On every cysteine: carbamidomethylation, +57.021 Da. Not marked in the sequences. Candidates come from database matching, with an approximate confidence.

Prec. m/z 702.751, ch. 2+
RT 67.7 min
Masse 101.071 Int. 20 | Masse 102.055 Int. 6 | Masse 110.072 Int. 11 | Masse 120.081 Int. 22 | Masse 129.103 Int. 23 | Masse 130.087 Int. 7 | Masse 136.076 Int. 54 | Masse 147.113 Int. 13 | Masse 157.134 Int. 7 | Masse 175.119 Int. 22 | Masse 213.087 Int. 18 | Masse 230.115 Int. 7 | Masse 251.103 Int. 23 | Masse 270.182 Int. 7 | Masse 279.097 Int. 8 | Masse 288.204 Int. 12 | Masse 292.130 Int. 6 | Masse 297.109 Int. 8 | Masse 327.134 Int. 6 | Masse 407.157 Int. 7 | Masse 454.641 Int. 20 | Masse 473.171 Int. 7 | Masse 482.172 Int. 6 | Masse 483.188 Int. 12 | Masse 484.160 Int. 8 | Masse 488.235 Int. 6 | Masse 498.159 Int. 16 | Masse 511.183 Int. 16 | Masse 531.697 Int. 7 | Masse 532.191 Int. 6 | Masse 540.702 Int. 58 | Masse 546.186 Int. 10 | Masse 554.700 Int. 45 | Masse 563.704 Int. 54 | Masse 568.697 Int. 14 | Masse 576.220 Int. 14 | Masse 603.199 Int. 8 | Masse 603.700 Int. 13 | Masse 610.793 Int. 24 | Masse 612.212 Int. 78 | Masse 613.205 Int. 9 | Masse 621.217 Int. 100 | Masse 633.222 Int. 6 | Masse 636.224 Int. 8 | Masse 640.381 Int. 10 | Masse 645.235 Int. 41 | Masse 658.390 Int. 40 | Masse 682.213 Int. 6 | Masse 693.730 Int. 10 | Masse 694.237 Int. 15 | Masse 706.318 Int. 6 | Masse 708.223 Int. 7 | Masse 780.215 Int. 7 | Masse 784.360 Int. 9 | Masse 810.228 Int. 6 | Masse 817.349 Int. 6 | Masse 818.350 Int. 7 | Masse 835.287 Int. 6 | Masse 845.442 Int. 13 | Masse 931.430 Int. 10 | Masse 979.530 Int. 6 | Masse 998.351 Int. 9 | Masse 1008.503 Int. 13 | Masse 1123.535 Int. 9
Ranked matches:
1. DYQYSDQGIDY + a calcium ion in place of two protons (+37.947 Da) (site open) - 40%
Peak annotations:
Masse 101.071 Int. 20 [Imm-Q] | Masse 102.055 Int. 6 [?] | Masse 110.072 Int. 11 [?] | Masse 120.081 Int. 22 [?] | Masse 129.103 Int. 23 [?] | Masse 130.087 Int. 7 [?] | Masse 136.076 Int. 54 [Imm-Y] | Masse 147.113 Int. 13 [?] | Masse 157.134 Int. 7 [?] | Masse 175.119 Int. 22 [?] | Masse 213.087 Int. 18 [?] | Masse 230.115 Int. 7 [?] | Masse 251.103 Int. 23 [a2] | Masse 270.182 Int. 7 [?] | Masse 279.097 Int. 8 [b2] | Masse 288.204 Int. 12 [?] | Masse 292.130 Int. 6 [?] | Masse 297.109 Int. 8 [y2] | Masse 327.134 Int. 6 [?] | Masse 407.157 Int. 7 [b3] | Masse 454.641 Int. 20 [?] | Masse 473.171 Int. 7 [?] | Masse 482.172 Int. 6 [?] | Masse 483.188 Int. 12 [?] | Masse 484.160 Int. 8 [?] | Masse 488.235 Int. 6 [?] | Masse 498.159 Int. 16 [?] | Masse 511.183 Int. 16 [?] | Masse 531.697 Int. 7 [?] | Masse 532.191 Int. 6 [?] | Masse 540.702 Int. 58 [?] | Masse 546.186 Int. 10 [?] | Masse 554.700 Int. 45 [?] | Masse 563.704 Int. 54 [?] | Masse 568.697 Int. 14 [?] | Masse 576.220 Int. 14 [?] | Masse 603.199 Int. 8 [?] | Masse 603.700 Int. 13 [?] | Masse 610.793 Int. 24 [?] | Masse 612.212 Int. 78 [?] | Masse 613.205 Int. 9 [?] | Masse 621.217 Int. 100 [?] | Masse 633.222 Int. 6 [?] | Masse 636.224 Int. 8 [?] | Masse 640.381 Int. 10 [?] | Masse 645.235 Int. 41 [?] | Masse 658.390 Int. 40 [?] | Masse 682.213 Int. 6 [?] | Masse 693.730 Int. 10 [?] | Masse 694.237 Int. 15 [parent-NH3++] | Masse 706.318 Int. 6 [?] | Masse 708.223 Int. 7 [?] | Masse 780.215 Int. 7 [?] | Masse 784.360 Int. 9 [?] | Masse 810.228 Int. 6 [b6] | Masse 817.349 Int. 6 [?] | Masse 818.350 Int. 7 [?] | Masse 835.287 Int. 6 [y7] | Masse 845.442 Int. 13 [?] | Masse 931.430 Int. 10 [?] | Masse 979.530 Int. 6 [?] | Masse 998.351 Int. 9 [y8] | Masse 1008.503 Int. 13 [?] | Masse 1123.535 Int. 9 [?]

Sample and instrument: The specimen is from Homo sapiens. Sample details: material: anti-Flag immunoprecipitate from whole-cell lysate; extract: Flag affinity pull-down, SDS-PAGE gel bands. The digest was prepared with trypsin. The instrument in this experiment was Q Exactive HF; ions were fragmented by HCD.